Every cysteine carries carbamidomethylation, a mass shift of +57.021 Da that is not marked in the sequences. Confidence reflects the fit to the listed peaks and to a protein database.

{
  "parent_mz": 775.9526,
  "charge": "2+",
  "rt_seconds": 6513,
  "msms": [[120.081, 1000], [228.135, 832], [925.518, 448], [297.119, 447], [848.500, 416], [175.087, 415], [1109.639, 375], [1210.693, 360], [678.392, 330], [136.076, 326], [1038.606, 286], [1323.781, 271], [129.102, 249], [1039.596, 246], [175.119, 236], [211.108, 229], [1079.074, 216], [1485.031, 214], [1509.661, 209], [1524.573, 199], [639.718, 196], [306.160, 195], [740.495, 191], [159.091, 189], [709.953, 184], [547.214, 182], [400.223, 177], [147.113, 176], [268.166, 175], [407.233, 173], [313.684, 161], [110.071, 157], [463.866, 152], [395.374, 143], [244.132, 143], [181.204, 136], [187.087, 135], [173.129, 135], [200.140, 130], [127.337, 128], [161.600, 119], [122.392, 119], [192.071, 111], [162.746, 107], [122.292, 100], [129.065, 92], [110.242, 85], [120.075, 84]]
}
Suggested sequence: LNLTALGGFLYQLK - 90%
Modified residues: none
Calculated mass: 1549.8868 Da
Precursor mass error: +2.5 ppm
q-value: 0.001
Source protein: Brefeldin A-inhibited guanine nucleotide-exchange protein 3 (Arfgef3, Q3UGY8)
Neutral mass: 1549.891 Da
Stretches of unproven order: L1-N2, G7-L13
Fragment assignments: 120.081 -> F immonium; 129.102 -> y(1)-H2O; 136.076 -> Y immonium; 147.113 -> y(1); 200.140 -> a(2); 211.108 -> b(2)-NH3; 228.135 -> b(2); 400.223 -> int(NLTA); 925.518 -> y(8); 1038.606 -> y(9); 1109.639 -> y(10); 1210.693 -> y(11); 1323.781 -> y(12)

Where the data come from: Origin (species): Mus musculus. Sample conditions: material: brain tryptic digest; dose: 100 ng peptide injected. Proteolysis was carried out with trypsin. The instrument was Q Exactive, and the fragmentation method was HCD.